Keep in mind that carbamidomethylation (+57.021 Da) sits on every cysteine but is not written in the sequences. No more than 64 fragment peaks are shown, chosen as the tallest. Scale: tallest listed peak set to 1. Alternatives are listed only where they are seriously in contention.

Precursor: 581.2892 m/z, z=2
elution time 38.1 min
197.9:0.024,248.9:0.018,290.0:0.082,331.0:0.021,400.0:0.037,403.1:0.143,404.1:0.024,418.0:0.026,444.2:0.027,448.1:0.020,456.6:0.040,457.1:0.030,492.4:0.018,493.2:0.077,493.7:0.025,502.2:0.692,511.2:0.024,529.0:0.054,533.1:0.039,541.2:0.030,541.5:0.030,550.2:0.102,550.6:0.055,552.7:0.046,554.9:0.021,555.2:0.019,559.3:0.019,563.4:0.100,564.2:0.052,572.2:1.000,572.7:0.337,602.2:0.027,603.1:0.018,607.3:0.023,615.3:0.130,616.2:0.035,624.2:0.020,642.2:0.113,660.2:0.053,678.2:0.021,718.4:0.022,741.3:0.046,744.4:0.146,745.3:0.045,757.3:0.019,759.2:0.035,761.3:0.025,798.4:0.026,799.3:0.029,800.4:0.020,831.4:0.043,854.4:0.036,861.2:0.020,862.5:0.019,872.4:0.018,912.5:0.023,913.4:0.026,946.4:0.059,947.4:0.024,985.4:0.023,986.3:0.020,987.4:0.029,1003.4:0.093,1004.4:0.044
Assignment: GTGN(deam)SEIVLDR, probability 99%
Modifications: deamidation on N4
Elemental formula: C47H80N14O20
Monoisotopic mass: 1160.5673 Da
Mass error: -3.0 ppm
Intensity explained: 67%
Order not shown by the fragments: none
Ions assigned: 290.0 y2, 331.0 b4, 403.1 y3, 404.1 y3 13C, 418.0 b5, 502.2 y4, 529.0 b6-H2O, 552.7 y10^2, 572.2 precursor-H2O^2, 615.3 y5, 616.2 y5 13C, 642.2 b7-H2O, 660.2 b7, 741.3 b8-H2O, 744.4 y6, 745.3 y6 13C, 759.2 b8, 831.4 y7, 854.4 b9-H2O, 872.4 b9, 946.4 y8, 947.4 y8 13C, 985.4 y9-H2O, 987.4 b10, 1003.4 y9, 1004.4 y9 13C

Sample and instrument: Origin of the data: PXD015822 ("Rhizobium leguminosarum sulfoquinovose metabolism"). This one is from Rhizobium cf. leguminosarum. Experimental condition: material: whole cell lysate; treatment: sulfoquinovose. Protease for the digest: trypsin. Instrument and fragmentation method: LTQ Orbitrap Elite, CID. Fragment tolerance: 0.5 m/z.